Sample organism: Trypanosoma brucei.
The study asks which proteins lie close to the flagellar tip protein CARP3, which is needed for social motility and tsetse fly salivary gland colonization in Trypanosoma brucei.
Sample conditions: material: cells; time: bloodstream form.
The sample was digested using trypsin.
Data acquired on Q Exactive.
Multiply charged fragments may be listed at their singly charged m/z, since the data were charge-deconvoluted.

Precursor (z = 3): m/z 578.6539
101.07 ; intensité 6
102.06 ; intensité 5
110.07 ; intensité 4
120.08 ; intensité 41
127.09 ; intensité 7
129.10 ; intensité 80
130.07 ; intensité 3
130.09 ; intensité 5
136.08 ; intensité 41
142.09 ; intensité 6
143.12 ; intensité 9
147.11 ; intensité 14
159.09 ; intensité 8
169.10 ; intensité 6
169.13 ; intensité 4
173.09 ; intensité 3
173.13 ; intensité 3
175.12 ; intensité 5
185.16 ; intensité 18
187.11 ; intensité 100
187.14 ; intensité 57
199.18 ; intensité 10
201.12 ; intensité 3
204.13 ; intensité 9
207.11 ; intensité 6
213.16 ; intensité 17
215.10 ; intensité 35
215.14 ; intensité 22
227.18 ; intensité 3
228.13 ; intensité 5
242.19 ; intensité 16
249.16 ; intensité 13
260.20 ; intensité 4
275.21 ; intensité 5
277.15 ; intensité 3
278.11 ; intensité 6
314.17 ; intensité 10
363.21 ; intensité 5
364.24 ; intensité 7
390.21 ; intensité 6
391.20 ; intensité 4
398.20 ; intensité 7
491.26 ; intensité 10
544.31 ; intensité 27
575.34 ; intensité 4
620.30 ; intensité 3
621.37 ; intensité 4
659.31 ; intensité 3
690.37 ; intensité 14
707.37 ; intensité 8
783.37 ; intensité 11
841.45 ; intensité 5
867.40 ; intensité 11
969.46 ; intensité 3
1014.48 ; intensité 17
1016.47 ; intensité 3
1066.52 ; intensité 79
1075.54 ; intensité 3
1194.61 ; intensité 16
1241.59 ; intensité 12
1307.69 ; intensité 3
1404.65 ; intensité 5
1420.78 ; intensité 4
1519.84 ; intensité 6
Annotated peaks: 102.06 immonium E, 129.10 y1-H2O, 130.09 y1-NH3, 136.08 immonium Y, 147.11 y1, 159.09 immonium W, 185.16 internal VI-CO, 187.11 a2, 199.18 internal IL-CO, 204.13 y2, 213.16 internal VI, 215.10 b2, 227.18 internal IL, 242.19 internal LK, 314.17 b3, 390.21 y3, 491.26 y4, 620.30 y5, 783.37 y6, 969.46 y8, 1066.52 y9, 1194.61 y10, 1307.69 y11, 1420.78 y12, 1519.84 y13
Proposed peptide: DVVILKPSVYETWGK
Confidence: 99%
Alternatives: none
Calculated monoisotopic mass: 1732.9400 Da | Mass error: -0.1 ppm | Cleavages seen: 12 of 14 | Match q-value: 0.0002 | Protein: Hypoxanthine-guanine phosphoribosyltransferase (HGPRT, Q07010)